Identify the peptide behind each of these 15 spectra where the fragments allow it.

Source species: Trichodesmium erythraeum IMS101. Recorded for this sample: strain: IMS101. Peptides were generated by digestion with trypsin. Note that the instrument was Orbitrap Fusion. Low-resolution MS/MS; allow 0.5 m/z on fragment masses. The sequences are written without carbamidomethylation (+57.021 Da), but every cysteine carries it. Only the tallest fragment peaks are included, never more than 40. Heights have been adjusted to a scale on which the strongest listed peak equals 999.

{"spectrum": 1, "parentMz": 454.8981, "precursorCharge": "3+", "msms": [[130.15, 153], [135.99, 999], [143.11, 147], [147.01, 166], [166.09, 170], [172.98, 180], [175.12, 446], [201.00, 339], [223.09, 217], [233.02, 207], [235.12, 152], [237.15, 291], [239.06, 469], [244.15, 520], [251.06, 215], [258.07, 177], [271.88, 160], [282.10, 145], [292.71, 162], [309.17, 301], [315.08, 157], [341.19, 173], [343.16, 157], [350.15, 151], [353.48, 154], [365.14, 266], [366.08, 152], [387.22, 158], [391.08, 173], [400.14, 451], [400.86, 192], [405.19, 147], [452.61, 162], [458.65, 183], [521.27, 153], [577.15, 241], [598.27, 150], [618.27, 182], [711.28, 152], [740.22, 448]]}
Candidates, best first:
1. YVHIGTGNYNPK - 90%
Peak annotations: 135.99 immonium Y, 147.01 y1, 201.00 b3²⁺, 235.12 a2, 244.15 y2, 341.19 y3-NH3, 365.14 b7²⁺, 400.14 b3, 521.27 y4, 618.27 y5-NH3

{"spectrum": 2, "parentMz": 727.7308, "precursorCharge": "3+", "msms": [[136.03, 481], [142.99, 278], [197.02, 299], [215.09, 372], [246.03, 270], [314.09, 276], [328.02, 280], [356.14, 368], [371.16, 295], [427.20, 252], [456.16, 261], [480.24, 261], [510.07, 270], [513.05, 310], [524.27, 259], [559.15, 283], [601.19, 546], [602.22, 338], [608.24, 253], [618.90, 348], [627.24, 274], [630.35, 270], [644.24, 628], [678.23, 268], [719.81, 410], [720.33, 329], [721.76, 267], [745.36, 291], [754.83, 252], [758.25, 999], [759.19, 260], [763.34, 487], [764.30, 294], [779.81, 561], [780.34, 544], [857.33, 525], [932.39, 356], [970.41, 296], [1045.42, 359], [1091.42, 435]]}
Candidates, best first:
1. AVAEIAQLSNLTLVNPEEAAK - 90%
Peak annotations: 142.99 a2, 371.16 b4, 456.16 a5, 627.24 y6-NH3, 644.24 y6, 721.76 prec-H2O³⁺, 758.25 y7, 759.19 y7 iso1, 857.33 y8, 970.41 y9

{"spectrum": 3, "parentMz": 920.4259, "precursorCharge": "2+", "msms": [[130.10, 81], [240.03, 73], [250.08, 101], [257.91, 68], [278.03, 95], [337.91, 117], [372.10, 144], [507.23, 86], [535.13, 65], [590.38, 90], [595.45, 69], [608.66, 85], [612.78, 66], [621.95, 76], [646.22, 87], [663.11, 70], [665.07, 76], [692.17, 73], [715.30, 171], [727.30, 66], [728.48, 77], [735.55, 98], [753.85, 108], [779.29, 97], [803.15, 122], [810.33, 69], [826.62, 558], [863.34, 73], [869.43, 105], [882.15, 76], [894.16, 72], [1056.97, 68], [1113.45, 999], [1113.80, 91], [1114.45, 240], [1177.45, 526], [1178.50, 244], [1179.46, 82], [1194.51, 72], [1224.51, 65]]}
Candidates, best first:
1. WANYQPTSLSGGM(ox)QQR - 90%
Peak annotations: 240.03 b2-H2O, 257.91 b2, 372.10 b3, 507.23 a4, 535.13 b4, 646.22 b5-NH3, 663.11 b5, 692.17 y6, 779.29 y7, 1177.45 y11, 1178.50 y11 iso1

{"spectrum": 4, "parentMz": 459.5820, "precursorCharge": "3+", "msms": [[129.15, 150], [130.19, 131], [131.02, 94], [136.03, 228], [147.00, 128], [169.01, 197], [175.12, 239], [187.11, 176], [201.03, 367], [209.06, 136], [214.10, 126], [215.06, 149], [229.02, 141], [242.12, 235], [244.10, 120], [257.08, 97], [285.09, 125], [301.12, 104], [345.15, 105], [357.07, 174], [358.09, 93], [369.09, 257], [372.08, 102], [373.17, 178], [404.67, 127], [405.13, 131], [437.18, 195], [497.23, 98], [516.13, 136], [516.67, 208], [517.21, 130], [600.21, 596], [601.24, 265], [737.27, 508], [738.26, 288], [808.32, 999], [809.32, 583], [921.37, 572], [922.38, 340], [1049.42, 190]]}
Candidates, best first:
1. VDLQIAHYYVR - 99%
Peak annotations: 136.03 immonium Y, 175.12 y1, 187.11 a2, 215.06 b2, 257.08 y2-NH3, 285.09 b5²⁺, 369.09 y5²⁺, 405.13 y6²⁺, 437.18 y3, 600.21 y4, 601.24 y4 iso1, 737.27 y5, 738.26 y5 iso1, 808.32 y6, 809.32 y6 iso1, 921.37 y7, 922.38 y7 iso1, 1049.42 y8

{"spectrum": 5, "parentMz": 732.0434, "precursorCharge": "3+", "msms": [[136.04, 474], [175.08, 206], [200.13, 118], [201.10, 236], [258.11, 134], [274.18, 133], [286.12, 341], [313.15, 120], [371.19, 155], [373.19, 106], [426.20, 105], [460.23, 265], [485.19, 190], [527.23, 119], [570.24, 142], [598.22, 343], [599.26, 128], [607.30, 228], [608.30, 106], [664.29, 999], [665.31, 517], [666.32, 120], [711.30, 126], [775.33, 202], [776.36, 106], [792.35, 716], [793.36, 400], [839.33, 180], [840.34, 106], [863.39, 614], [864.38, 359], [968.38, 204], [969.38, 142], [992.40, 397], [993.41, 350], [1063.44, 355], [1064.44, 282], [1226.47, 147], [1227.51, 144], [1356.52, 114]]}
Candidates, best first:
1. IGDIGAAIQEYAEAQGFSVVR - 99%
Peak annotations: 136.04 immonium Y, 175.08 y1, 200.13 b4²⁺, 258.11 a3, 274.18 y2, 286.12 b3, 371.19 a4, 373.19 y3, 460.23 y4, 485.19 b10²⁺, 527.23 b6, 570.24 a7, 598.22 b7, 599.26 b7 iso1, 607.30 y5, 608.30 y5 iso1, 664.29 y6, 665.31 y6 iso1, 711.30 b8, 775.33 y7-NH3, 776.36 y7-NH3 iso1, 792.35 y7, 793.36 y7 iso1, 839.33 b9, 840.34 b9 iso1, 863.39 y8, 864.38 y8 iso1, 968.38 b10, 969.38 b10 iso1, 992.40 y9, 1063.44 y10, 1064.44 y10 iso1, 1226.47 y11

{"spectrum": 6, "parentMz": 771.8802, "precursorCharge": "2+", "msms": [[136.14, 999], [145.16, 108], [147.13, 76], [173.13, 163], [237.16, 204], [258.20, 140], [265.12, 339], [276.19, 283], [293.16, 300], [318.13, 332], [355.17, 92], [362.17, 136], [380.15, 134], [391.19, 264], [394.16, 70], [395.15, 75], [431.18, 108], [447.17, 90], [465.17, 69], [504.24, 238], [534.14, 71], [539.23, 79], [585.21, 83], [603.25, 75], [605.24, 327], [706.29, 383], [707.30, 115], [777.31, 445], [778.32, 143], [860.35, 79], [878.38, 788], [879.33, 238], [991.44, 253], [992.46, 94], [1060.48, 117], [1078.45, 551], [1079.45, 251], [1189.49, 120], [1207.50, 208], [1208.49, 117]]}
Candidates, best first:
1. ATYESLTATTLDEK - 99%
Peak annotations: 136.14 immonium Y, 145.16 a2, 147.13 y1, 173.13 b2, 276.19 y2, 318.13 b3-H2O, 380.15 y7-H2O²⁺, 391.19 y3, 447.17 b4-H2O, 465.17 b4, 504.24 y4, 534.14 b5-H2O, 605.24 y5, 706.29 y6, 707.30 y6 iso1, 777.31 y7, 778.32 y7 iso1, 860.35 y8-H2O, 878.38 y8, 879.33 y8 iso1, 991.44 y9, 992.46 y9 iso1, 1060.48 y10-H2O, 1078.45 y10, 1079.45 y10 iso1, 1189.49 y11-H2O, 1207.50 y11, 1208.49 y11 iso1

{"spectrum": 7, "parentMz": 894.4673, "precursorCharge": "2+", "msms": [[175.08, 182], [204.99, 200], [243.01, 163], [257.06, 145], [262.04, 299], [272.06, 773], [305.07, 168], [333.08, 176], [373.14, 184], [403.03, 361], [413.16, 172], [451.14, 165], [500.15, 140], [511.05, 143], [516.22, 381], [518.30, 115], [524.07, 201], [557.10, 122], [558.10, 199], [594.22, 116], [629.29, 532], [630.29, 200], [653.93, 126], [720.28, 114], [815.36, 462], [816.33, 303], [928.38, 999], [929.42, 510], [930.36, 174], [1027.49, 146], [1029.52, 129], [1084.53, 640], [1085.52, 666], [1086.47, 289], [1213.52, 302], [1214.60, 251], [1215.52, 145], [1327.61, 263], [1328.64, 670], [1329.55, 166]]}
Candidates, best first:
1. GFGAQNEGVLWLLMPR - 99%
Peak annotations: 175.08 y1, 204.99 b2, 262.04 b3, 272.06 y2, 305.07 a4, 333.08 b4, 403.03 y3, 516.22 y4, 557.10 b6-H2O, 558.10 b6-NH3, 629.29 y5, 630.29 y5 iso1, 815.36 y6, 816.33 y6 iso1, 928.38 y7, 929.42 y7 iso1, 1027.49 y8, 1084.53 y9, 1213.52 y10, 1214.60 y10 iso1, 1327.61 y11

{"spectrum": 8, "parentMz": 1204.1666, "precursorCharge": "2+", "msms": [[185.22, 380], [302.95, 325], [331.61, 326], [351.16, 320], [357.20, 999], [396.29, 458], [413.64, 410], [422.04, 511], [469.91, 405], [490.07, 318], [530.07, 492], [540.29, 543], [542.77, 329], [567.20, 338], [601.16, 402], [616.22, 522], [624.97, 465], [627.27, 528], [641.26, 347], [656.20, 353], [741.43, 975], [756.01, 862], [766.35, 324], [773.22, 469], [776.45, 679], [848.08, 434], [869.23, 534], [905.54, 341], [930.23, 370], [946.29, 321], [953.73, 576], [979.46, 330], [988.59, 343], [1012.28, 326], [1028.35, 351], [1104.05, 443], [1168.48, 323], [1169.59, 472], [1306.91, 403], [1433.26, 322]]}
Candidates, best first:
1. IQDLALDLDLIQNWLTANPIK - 60%
Peak annotations: 357.20 y3 or b3, 469.91 b4

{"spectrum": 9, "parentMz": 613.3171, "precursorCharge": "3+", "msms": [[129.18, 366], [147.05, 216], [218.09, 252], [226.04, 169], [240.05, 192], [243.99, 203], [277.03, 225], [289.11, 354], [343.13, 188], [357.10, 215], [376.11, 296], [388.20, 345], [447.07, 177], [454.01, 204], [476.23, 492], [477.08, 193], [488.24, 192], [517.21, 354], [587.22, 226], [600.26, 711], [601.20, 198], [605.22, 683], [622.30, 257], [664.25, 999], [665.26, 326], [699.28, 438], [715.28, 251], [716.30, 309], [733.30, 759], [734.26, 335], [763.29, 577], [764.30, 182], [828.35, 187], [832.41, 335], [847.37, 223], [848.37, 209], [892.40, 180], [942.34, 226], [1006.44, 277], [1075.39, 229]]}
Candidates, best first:
1. KTFVEQVNEVM(ox)EVAAK - 99%
Peak annotations: 147.05 y1, 218.09 y2, 289.11 y3, 388.20 y4, 447.07 y8²⁺, 476.23 b4, 477.08 b4 iso1, 517.21 y5, 587.22 b5-H2O, 605.22 b5, 664.25 y6, 665.26 y6 iso1, 715.28 b6-H2O, 716.30 b6-NH3, 733.30 b6, 734.26 b6 iso1, 763.29 y7, 764.30 y7 iso1, 832.41 b7, 892.40 y8, 1006.44 y9, 1075.39 b9

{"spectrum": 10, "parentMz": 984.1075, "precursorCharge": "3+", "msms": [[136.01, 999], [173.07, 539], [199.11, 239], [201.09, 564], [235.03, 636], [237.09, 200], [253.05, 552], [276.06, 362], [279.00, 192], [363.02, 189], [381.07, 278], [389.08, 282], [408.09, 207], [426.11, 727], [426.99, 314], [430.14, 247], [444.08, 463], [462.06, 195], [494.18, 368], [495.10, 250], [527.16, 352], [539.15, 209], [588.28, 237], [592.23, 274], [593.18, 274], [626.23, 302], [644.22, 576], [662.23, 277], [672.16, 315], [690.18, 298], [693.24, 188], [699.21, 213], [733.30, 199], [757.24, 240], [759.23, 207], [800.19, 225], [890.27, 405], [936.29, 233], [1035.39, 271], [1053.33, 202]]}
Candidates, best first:
1. TVTCSLLDYEAGSEAATYFDYVIGAM(ox)S - 90%
Peak annotations: 136.01 immonium Y, 173.07 a2, 201.09 b2, 235.03 y2-H2O, 253.05 y2, 363.02 y4-H2O, 381.07 y4, 444.08 b4-H2O, 462.06 b4, 494.18 y5, 527.16 b9²⁺, 593.18 y6, 644.22 b6-H2O, 662.23 b6, 690.18 b13-H2O²⁺, 699.21 b13²⁺, 757.24 b7-H2O, 890.27 b8, 1035.39 b9-H2O, 1053.33 b9

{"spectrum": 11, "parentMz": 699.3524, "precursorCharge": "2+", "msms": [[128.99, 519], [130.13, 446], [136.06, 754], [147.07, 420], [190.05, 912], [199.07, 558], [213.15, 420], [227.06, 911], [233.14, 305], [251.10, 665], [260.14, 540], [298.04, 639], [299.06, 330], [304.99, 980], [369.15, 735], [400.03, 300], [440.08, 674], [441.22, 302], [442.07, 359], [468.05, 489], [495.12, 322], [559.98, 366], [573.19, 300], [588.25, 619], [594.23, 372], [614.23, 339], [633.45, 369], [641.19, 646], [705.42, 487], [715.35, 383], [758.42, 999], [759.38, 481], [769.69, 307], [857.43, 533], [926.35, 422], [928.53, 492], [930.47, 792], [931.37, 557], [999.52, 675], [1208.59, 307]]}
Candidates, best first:
1. (ac)-M(ox)DYSQTQLLLK - 99%
Peak annotations: 128.99 y1-H2O, 136.06 immonium Y, 147.07 y1, 190.05 b1, 260.14 y2, 304.99 b2, 440.08 a3, 468.05 b3, 614.23 y5, 715.35 y6, 930.47 y8, 931.37 y8 iso1, 1208.59 y10

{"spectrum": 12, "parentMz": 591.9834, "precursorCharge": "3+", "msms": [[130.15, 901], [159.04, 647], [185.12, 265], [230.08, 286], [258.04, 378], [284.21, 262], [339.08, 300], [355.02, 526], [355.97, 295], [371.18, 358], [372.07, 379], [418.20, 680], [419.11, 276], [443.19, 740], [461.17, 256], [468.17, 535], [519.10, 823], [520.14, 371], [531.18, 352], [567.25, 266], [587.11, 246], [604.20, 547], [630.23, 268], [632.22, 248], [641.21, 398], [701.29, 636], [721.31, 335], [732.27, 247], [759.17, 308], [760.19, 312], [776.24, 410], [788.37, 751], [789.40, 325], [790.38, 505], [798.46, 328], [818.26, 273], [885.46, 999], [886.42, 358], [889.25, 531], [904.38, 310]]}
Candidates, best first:
1. IPCNFWAPSGIIVATK - 99%
Peak annotations: 159.04 immonium W, 230.08 y2-H2O, 371.18 b3, 418.20 y4, 443.19 y9²⁺, 531.18 y5, 632.22 b5, 701.29 y7, 788.37 y8, 789.40 y8 iso1, 818.26 b6, 885.46 y9, 886.42 y9 iso1, 889.25 b7

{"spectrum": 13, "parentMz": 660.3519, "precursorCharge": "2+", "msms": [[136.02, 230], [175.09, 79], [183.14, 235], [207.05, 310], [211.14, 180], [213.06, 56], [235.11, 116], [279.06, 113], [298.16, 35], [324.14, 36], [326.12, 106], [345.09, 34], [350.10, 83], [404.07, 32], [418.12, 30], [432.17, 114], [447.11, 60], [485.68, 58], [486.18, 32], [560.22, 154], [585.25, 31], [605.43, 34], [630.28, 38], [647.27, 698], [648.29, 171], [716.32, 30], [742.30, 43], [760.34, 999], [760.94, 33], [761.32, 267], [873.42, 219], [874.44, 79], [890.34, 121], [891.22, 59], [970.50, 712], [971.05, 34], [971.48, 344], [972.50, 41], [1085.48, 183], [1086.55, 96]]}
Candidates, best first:
1. AYDPIISQSGIR - 99%
Peak annotations: 136.02 immonium Y, 175.09 y1, 207.05 a2, 235.11 b2, 324.14 y6²⁺, 345.09 y3, 350.10 b3, 432.17 y4, 447.11 b4, 485.68 y9²⁺, 560.22 b5 or y5, 630.28 y6-NH3, 647.27 y6, 648.29 y6 iso1, 760.34 y7, 873.42 y8, 874.44 y8 iso1, 970.50 y9, 1085.48 y10, 1086.55 y10 iso1

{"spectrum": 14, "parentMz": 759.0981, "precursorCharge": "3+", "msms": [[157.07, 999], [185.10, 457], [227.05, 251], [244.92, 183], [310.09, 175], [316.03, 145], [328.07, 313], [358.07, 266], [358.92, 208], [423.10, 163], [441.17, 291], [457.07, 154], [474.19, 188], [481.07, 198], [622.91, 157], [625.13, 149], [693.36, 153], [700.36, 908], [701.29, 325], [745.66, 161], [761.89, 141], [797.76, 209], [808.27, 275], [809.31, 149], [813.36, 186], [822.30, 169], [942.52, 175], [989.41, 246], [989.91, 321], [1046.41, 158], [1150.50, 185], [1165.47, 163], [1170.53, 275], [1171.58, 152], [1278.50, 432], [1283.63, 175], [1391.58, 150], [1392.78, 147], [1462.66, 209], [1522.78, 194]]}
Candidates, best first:
1. AIIDELVTHLEVEIPETLIK - 90%
Peak annotations: 157.07 a2, 185.10 b2, 328.07 b6²⁺, 474.19 y4, 700.36 y6, 701.29 y6 iso1, 761.89 y13²⁺, 813.36 y7, 942.52 y8, 989.91 y17²⁺, 1046.41 y18²⁺, 1170.53 y10, 1171.58 y10 iso1, 1283.63 y11, 1462.66 b13

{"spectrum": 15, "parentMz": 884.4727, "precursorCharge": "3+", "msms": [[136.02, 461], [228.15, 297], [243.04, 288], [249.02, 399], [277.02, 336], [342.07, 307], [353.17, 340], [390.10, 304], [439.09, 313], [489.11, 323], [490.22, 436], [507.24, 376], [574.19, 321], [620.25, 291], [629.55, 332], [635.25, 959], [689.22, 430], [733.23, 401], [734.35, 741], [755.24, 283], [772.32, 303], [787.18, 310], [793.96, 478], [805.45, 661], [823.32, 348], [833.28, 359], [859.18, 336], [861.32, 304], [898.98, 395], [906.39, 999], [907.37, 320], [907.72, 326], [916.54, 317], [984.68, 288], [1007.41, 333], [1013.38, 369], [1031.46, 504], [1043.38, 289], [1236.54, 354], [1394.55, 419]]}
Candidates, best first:
1. YLSQAGIQLGILSADNTTAVQNFVK - 99%
Peak annotations: 136.02 immonium Y, 228.15 y2-H2O, 249.02 a2, 277.02 b2, 489.11 y4-H2O, 507.24 y4, 620.25 b6, 629.55 b12²⁺, 635.25 y5, 733.23 b7, 734.35 y6, 805.45 y7, 823.32 b16²⁺, 861.32 b8, 906.39 y8, 907.37 y8 iso1, 1007.41 y9, 1031.46 b10, 1236.54 y11, 1394.55 y13